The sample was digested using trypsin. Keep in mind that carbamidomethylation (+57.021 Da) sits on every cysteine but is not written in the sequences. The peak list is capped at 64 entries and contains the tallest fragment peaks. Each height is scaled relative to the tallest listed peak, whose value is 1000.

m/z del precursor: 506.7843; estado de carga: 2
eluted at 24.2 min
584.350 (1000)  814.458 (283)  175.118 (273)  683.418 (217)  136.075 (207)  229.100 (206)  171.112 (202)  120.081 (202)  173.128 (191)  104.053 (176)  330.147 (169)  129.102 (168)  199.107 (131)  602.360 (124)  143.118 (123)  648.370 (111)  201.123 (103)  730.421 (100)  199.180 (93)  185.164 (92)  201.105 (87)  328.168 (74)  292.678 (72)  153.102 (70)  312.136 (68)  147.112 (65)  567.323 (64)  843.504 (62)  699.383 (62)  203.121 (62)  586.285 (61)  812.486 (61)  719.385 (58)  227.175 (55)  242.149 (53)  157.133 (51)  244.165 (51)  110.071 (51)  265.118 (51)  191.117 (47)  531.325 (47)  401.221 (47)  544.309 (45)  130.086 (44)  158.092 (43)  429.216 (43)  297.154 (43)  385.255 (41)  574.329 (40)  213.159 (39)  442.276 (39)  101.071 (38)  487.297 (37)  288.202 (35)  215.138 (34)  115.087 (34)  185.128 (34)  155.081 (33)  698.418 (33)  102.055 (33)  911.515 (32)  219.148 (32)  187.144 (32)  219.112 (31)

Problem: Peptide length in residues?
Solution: Peptide length = 9 residues.

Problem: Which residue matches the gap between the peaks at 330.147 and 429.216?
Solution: The spacing of 99.069 matches valine (V), whose residue mass is 99.068.

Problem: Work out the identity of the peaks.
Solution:
m/z 175.12: y1
m/z 288.20: y2
m/z 487.30: y4
m/z 584.35: y5
m/z 292.68: y5++
m/z 683.42: y6
m/z 814.46: y7
m/z 911.52: y8
m/z 199.11: b2
m/z 330.15: b3
m/z 429.22: b4
m/z 158.09: y1-NH3
m/z 567.32: y5-NH3
m/z 312.14: b3-H2O
m/z 171.11: a2
m/z 401.22: a4
m/z 201.11: int PM-CO
m/z 229.10: int PM
m/z 242.15: int QL
m/z 297.15: int PAQ
m/z 328.17: int PMV
m/z 101.07: Q immonium
m/z 104.05: M immonium

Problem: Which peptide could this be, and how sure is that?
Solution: TPMVPAQLR
Estimated confidence: 0.99
Not ruled out: none close